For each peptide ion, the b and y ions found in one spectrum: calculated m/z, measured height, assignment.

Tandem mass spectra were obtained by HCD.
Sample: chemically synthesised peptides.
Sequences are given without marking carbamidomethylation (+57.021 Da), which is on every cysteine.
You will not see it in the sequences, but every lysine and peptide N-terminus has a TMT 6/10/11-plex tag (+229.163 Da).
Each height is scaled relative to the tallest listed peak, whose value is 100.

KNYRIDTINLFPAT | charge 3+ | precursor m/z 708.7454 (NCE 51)
120.066 : 11 = y(1)
191.103 : 17 = y(2)
288.155 : 39 = y(3)
294.218 : 4 = b(1)²⁺
351.239 : 11 = b(2)²⁺
432.771 : 11 = b(3)²⁺
435.224 : 2 = y(4)
510.821 : 22 = b(4)²⁺
567.363 : 8 = b(5)²⁺
587.428 : 11 = b(1)
624.877 : 100 = b(6)²⁺
675.401 : 14 = b(7)²⁺
701.471 : 7 = b(2)
731.943 : 6 = b(8)²⁺
788.964 : 20 = b(9)²⁺
864.534 : 6 = b(3)
1020.635 : 3 = b(4)
1248.746 : 5 = b(6)

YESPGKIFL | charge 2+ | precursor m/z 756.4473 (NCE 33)
279.170 : 4 = y(2)
392.254 : 1 = y(3)
393.234 : 46 = b(1)
452.297 : 3 = y(6)²⁺
522.276 : 84 = b(2)
560.334 : 2 = y(8)²⁺
560.824 : 84 = b(6)²⁺
609.308 : 56 = b(3)
617.366 : 100 = b(7)²⁺
690.900 : 92 = b(8)²⁺
749.512 : 6 = y(4)
763.382 : 4 = b(5)
806.534 : 5 = y(5)
903.586 : 49 = y(6)
990.619 : 34 = y(7)
1119.661 : 20 = y(8)
1120.640 : 16 = b(6)

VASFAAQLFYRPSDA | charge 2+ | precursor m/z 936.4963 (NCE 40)
292.114 : 6 = y(3)
329.239 : 100 = b(1)
389.167 : 38 = y(4)
400.276 : 56 = b(2)
487.308 : 46 = b(3)
545.268 : 13 = y(5)
634.376 : 40 = b(4)
705.413 : 60 = b(5)
776.450 : 48 = b(6)
855.400 : 11 = y(7)
891.972 : 15 = b(14)²⁺
904.509 : 51 = b(7)
968.484 : 11 = y(8)
1017.593 : 23 = b(8)
1096.542 : 9 = y(9)
1164.661 : 10 = b(9)
1167.579 : 9 = y(10)
1238.616 : 13 = y(11)
1385.685 : 9 = y(12)
1472.717 : 21 = y(13)
1543.754 : 23 = y(14)

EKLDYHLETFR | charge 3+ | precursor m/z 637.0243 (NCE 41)
175.119 : 37 = y(1)
322.187 : 6 = y(2)
358.739 : 8 = b(2)²⁺
359.213 : 11 = b(1)
401.714 : 5 = y(6)²⁺
415.281 : 3 = b(3)²⁺
423.235 : 20 = y(3)
472.794 : 100 = b(4)²⁺
552.278 : 14 = y(4)
554.326 : 35 = b(5)²⁺
622.856 : 28 = b(6)²⁺
665.362 : 25 = y(5)
679.398 : 6 = b(7)²⁺
743.919 : 8 = b(8)²⁺
775.930 : 5 = y(10)²⁺
802.421 : 11 = y(6)
867.977 : 7 = b(10)²⁺
944.582 : 17 = b(4)
965.484 : 40 = y(7)
1080.511 : 7 = y(8)
1107.645 : 6 = b(5)
1193.595 : 6 = y(9)

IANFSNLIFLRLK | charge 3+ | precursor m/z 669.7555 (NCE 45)
343.254 : 80 = b(1)
376.276 : 96 = y(1)
414.291 : 47 = b(2)
489.360 : 78 = y(2)
528.334 : 100 = b(3)
675.403 : 34 = b(4)
762.435 : 45 = b(5)
833.006 : 12 = y(12)²⁺
876.478 : 96 = b(6)
905.613 : 25 = y(5)
989.562 : 41 = b(7)
1018.697 : 16 = y(6)
1332.856 : 24 = y(9)

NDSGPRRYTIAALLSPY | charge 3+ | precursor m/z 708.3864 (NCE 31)
182.081 : 3 = y(1)
279.134 : 100 = y(2)
366.166 : 17 = y(3)
459.240 : 33 = b(2)
506.778 : 1 = b(7)²⁺
730.894 : 2 = b(11)²⁺
766.413 : 8 = b(12)²⁺
822.955 : 17 = b(13)²⁺
832.960 : 20 = y(15)²⁺
879.497 : 16 = b(14)²⁺
923.013 : 23 = b(15)²⁺

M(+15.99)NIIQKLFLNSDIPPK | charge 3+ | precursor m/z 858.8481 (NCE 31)
285.694 : 11 = y(3)²⁺
376.276 : 32 = y(1)
473.328 : 11 = y(2)
570.381 : 100 = y(3)
601.870 : 5 = b(6)²⁺
658.412 : 16 = b(7)²⁺
683.465 : 32 = y(4)
731.946 : 16 = b(8)²⁺
788.488 : 21 = b(9)²⁺
798.492 : 5 = y(5)
845.510 : 16 = b(10)²⁺
885.524 : 11 = y(6)
889.026 : 5 = b(11)²⁺
929.564 : 5 = y(12)²⁺
946.539 : 63 = b(12)²⁺
986.106 : 5 = y(13)²⁺
999.567 : 16 = y(7)
1003.081 : 63 = b(13)²⁺
1099.669 : 5 = y(15)²⁺
1112.651 : 11 = y(8)
1259.720 : 5 = y(9)

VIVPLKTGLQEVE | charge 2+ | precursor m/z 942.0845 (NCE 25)
329.239 : 43 = b(1)
442.323 : 43 = b(2)
504.230 : 3 = y(4)
541.391 : 100 = b(3)
554.897 : 10 = b(6)²⁺
605.420 : 10 = b(7)²⁺
633.931 : 3 = b(8)²⁺
671.893 : 4 = y(10)²⁺
690.473 : 11 = b(9)²⁺
751.528 : 3 = b(5)
754.502 : 22 = b(10)²⁺
819.024 : 37 = b(11)²⁺
868.558 : 66 = b(12)²⁺
1132.641 : 1 = y(8)
1342.778 : 7 = y(10)
1441.846 : 1 = y(11)

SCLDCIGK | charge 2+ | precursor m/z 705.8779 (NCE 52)
317.202 : 100 = b(1)
376.276 : 22 = y(1)
433.297 : 39 = y(2)
477.233 : 61 = b(2)
546.381 : 6 = y(3)
590.317 : 12 = b(3)
705.344 : 71 = b(4)
821.439 : 2 = y(5)
865.375 : 5 = b(5)

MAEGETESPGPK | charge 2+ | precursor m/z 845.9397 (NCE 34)
361.211 : 37 = b(1)
376.276 : 7 = y(1)
432.248 : 25 = b(2)
473.328 : 36 = y(2)
530.350 : 15 = y(3)
561.290 : 33 = b(3)
618.312 : 9 = b(4)
627.403 : 100 = y(4)
714.435 : 40 = y(5)
747.354 : 28 = b(5)
843.477 : 10 = y(6)
848.402 : 14 = b(6)
944.525 : 14 = y(7)
977.445 : 31 = b(7)
1064.477 : 37 = b(8)
1073.568 : 3 = y(8)
1130.589 : 16 = y(9)
1218.551 : 9 = b(10)
1259.632 : 8 = y(10)
1330.669 : 11 = y(11)

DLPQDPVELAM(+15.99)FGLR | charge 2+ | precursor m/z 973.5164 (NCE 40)
175.119 : 14 = y(1)
288.203 : 2 = y(2)
345.197 : 100 = b(1)
458.281 : 29 = b(2)
492.293 : 7 = y(4)
555.334 : 3 = b(3)
683.393 : 5 = b(4)
798.419 : 28 = b(5)
994.541 : 2 = b(7)
1123.583 : 3 = b(8)

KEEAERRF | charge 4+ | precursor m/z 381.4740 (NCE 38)
166.086 : 13 = y(1)
239.648 : 61 = y(3)²⁺
294.218 : 72 = b(1)²⁺
304.169 : 7 = y(4)²⁺
322.187 : 22 = y(2)
339.688 : 56 = y(5)²⁺
358.739 : 95 = b(2)²⁺
404.209 : 21 = y(6)²⁺
423.260 : 100 = b(3)²⁺
458.779 : 29 = b(4)²⁺
468.730 : 10 = y(7)²⁺
523.300 : 25 = b(5)²⁺
607.331 : 11 = y(4)